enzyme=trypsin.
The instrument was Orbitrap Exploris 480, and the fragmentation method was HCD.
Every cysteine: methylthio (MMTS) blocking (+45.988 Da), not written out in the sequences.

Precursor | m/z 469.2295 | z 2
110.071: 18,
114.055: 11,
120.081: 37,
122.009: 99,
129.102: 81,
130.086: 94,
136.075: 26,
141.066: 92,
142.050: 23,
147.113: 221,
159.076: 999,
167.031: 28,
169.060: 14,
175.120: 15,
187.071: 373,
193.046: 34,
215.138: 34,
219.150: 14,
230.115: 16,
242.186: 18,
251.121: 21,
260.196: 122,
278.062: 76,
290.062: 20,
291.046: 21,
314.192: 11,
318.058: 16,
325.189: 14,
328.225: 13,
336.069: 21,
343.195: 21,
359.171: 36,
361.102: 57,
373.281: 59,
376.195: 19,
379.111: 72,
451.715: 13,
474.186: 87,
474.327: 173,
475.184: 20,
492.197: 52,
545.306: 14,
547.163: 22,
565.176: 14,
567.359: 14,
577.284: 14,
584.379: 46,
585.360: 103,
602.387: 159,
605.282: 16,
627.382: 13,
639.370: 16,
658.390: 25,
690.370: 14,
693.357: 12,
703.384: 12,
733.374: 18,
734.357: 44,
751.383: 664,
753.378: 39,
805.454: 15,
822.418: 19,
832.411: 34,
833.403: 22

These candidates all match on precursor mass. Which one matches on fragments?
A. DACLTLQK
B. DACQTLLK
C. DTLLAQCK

Choice B (DACQTLLK).

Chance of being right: 0.99
Assignments: [(159.076, "a(2)"), (751.383, "y(6)"), (187.071, "b(2)"), (147.113, "y(1)"), (474.327, "y(4)"), (602.387, "y(5)"), (260.196, "y(2)"), (585.360, "y(5)-NH3"), (130.086, "y(1)-NH3"), (129.102, "y(1)-H2O"), (278.062, "internal CQ"), (379.111, "internal CQT"), (373.281, "y(3)"), (361.102, "internal CQT-H2O"), (492.197, "internal CQTL"), (584.379, "y(5)-H2O"), (734.357, "y(6)-NH3"), (215.138, "internal TL"), (547.163, "b(5)-H2O"), (343.195, "internal QTL"), (336.069, "b(3)"), (822.418, "y(7)"), (376.195, "y(6)^2"), (733.374, "y(6)-H2O"), (242.186, "y(2)-H2O"), (318.058, "b(3)-H2O"), (230.115, "internal QT"), (565.176, "b(5)"), (325.189, "internal QTL-H2O"), (169.060, "b(2)-H2O"), (328.225, "internal TLL")]